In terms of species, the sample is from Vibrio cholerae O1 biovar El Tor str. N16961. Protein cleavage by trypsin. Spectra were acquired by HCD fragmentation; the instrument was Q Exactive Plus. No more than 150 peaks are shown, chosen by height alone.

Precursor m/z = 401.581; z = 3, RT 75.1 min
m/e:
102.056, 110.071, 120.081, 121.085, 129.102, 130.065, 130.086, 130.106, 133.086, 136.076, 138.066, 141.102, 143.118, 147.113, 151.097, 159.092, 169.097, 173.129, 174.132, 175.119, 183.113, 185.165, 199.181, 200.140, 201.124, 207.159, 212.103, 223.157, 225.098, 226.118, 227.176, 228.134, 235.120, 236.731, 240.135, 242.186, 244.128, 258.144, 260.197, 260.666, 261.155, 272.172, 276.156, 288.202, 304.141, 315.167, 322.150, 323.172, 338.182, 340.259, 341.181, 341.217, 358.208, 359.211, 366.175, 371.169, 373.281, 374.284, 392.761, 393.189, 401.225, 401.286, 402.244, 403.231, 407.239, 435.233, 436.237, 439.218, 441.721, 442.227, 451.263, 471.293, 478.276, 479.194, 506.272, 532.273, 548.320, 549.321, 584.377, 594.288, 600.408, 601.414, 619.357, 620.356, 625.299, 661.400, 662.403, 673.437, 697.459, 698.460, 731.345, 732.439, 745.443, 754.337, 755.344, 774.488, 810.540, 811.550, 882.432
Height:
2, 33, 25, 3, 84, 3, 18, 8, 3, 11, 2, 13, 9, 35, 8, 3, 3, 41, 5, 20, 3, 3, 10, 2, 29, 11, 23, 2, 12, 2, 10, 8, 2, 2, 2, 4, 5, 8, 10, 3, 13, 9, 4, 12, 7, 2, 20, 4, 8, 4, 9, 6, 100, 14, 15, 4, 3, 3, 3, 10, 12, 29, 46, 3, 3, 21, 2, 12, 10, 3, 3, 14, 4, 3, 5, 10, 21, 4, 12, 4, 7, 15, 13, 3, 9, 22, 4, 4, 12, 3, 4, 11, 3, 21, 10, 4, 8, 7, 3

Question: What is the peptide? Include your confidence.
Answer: APSHILIIPNK
Reliability: 99%

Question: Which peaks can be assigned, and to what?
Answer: 147.11 y1, 261.16 y2, 358.21 y3, 471.29 y4, 584.38 y5, 697.46 y6, 810.54 y7, 169.10 b2, 393.19 b4, 506.27 b5, 619.36 b6, 732.44 b7, 129.10 y1-H2O, 130.09 y1-NH3, 244.13 y2-NH3, 341.18 y3-NH3, 141.10 a2, 228.13 a3, 478.28 a5, 304.14 int PSH-H2O, 322.15 int PSH, 338.18 int SHI, 340.26 int ILI, 435.23 int PSHI, 451.26 int SHIL, 548.32 int PSHIL, 661.40 int PSHILI, 110.07 imm. H, 130.11 y1-H2O isotope, 359.21 y3 isotope, 436.24 int PSHI isotope, 549.32 int PSHIL isotope, 620.36 b6 isotope, 662.40 int PSHILI isotope, 698.46 y6 isotope, 811.55 y7 isotope

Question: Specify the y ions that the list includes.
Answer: y1, y2, y3, y4, y5, y6 and y7.

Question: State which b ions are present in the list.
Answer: b2, b4, b5, b6 and b7.